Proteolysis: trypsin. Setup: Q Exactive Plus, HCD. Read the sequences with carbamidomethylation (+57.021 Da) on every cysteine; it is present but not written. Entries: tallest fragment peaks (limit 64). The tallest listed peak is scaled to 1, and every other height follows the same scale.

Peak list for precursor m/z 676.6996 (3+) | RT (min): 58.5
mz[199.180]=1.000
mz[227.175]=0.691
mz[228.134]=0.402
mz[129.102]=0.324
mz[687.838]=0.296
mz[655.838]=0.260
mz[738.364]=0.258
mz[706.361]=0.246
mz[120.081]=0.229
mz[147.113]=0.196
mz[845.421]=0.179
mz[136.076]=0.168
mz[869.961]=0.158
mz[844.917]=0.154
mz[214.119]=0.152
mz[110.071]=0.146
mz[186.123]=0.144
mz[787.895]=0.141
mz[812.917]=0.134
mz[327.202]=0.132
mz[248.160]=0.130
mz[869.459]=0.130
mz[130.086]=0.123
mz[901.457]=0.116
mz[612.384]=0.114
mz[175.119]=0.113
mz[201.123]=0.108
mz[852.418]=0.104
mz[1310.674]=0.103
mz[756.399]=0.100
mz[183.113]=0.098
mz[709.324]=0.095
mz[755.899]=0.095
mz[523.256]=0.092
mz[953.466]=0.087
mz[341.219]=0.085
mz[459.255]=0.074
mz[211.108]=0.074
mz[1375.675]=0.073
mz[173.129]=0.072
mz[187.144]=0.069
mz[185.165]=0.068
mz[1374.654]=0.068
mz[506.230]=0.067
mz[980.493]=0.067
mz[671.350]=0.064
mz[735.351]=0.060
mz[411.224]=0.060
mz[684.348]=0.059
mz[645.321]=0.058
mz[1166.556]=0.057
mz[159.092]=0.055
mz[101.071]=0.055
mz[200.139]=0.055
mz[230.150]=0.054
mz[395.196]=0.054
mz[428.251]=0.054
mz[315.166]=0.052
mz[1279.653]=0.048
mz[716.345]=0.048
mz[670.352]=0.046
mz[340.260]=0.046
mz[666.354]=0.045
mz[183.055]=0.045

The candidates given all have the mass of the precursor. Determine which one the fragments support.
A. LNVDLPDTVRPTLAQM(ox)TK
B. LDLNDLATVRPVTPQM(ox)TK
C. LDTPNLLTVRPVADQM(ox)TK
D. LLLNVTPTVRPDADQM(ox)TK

D, namely LLLNVTPTVRPDADQM(ox)TK. The matched b and y ions number 6 for A, 5 for B, 5 for C and 13 for D.

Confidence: 99%
What each peak is: a2 (199.180); b2 (227.175); internal-LN (228.134); y1-H2O (129.102); y12++ (687.838); y12-CH4SO++ (655.838); y13++ (738.364); y13-CH4SO++ (706.361); y1 (147.113); y15++ 13C (845.421); y16-CH4SO++ 13C (869.961); y15++ (844.917); internal-NV (214.119); internal-NV-CO (186.123); y14++ (787.895); y15-CH4SO++ (812.917); internal-LNV (327.202); y2 (248.160); y16-CH4SO++ (869.459); y1-NH3 (130.086); y16++ (901.457); internal-VT (201.123); y12-CH4SO (1310.674); y14-CH4SO++ 13C (756.399); internal-VT-H2O (183.113); y6 (709.324); y14-CH4SO++ (755.899); y4 (523.256); internal-LLN (341.219); y4-CH4SO (459.255); internal-VT-CO (173.129); y12 (1374.654); y4-NH3 (506.230); y6-CH4SO (645.321); immonium Q (101.071); internal-LN-CO (200.139); y2-H2O (230.150); y3 (395.196); internal-LNVT (428.251); internal-NVT (315.166); b3 (340.260); internal-PTVRPD (666.354)